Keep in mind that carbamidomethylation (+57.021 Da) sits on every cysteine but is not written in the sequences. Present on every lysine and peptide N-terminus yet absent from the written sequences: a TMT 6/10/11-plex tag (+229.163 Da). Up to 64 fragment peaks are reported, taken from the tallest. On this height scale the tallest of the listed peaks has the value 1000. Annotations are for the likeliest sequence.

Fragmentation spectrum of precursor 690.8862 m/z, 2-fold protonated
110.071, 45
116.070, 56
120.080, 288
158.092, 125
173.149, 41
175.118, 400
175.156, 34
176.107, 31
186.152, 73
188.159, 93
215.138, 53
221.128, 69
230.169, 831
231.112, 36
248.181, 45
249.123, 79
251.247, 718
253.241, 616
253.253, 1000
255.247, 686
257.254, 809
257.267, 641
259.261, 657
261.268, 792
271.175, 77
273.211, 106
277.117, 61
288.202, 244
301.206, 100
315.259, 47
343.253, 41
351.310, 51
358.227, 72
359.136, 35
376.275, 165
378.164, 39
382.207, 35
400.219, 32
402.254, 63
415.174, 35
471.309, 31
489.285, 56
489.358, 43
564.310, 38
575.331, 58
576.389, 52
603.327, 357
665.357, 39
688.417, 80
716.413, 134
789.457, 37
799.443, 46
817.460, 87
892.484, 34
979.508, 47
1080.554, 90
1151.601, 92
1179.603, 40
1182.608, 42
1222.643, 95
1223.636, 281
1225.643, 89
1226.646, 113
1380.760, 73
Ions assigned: 175.118: y1, 288.202: y2, 564.310: y4, 665.357: y5, 892.484: y7, 979.508: y8, 1080.554: y9, 301.206: b1, 402.254: b2, 489.285: b3, 603.327: b4, 716.413: b5, 817.460: b6, 158.092: y1-NH3, 271.175: y2-NH3, 400.219: y3-NH3, 799.443: b6-H2O, 273.211: a1, 575.331: a4, 688.417: a5, 1380.760: p, 378.164: TFE internal, 120.080: Imm-F, 230.169: tag ion
Matches: {"ATSNLTFELR": 0.99}
Calculated monoisotopic mass: 1379.7612 Da; Mass error: -2.4 ppm; Explained intensity: 30%; Backbone bonds with an ion: 8 of 9; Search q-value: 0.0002; Protein match: BRO1 domain-containing protein (MGAL_10B054977, A0A8B6FYY2); Position in protein: 12-21; Organism: Mytilus galloprovincialis; Measured neutral mass: 1379.758 Da; Order taken from the database: F7-E8

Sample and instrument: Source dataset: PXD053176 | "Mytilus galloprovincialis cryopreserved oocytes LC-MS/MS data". In terms of species, the sample is from Mytilus galloprovincialis. Proteins were digested with trypsin. Instrument of acquisition: LTQ Orbitrap Elite.